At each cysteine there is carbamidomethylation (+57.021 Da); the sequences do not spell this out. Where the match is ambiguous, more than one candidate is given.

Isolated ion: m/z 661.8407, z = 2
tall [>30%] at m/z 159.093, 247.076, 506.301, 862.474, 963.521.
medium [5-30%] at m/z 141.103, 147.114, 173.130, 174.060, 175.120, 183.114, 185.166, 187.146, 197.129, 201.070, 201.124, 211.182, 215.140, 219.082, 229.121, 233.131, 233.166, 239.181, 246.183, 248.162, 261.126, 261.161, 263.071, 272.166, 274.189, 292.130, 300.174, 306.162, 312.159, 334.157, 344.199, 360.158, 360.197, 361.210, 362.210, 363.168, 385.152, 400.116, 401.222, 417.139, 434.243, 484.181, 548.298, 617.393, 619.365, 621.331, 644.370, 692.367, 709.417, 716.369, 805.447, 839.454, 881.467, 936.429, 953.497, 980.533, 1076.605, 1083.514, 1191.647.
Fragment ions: y1 at 147.114, y2 at 246.183, y4 at 506.301, y5 at 621.331, y6 at 692.367, y7 at 805.447, y8 at 862.474, y9 at 963.521, y10 at 1076.605, b2 at 247.076, b3 at 360.158, a2 at 219.082, PYV internal at 360.197
Likeliest peptide: MDLTGLADPYVK 99%
Monoisotopic mass: 1321.6588 Da | Bond coverage: 9 of 11 | From protein: C2 domain-containing protein (A0A8R2AJP2) | Location: 330-341 | Measured neutral mass: 1321.667 Da | Stretches of unproven order: M1-D2, P9-Y10

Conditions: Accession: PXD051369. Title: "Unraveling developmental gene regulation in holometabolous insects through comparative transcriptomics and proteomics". Sample: Bombyx mori. Sample details: material: whole animal; time: egg, freshly laid (white); stage: egg. Peptides were produced with trypsin as the protease. Instrument: Orbitrap Exploris 480 (fragmentation by HCD).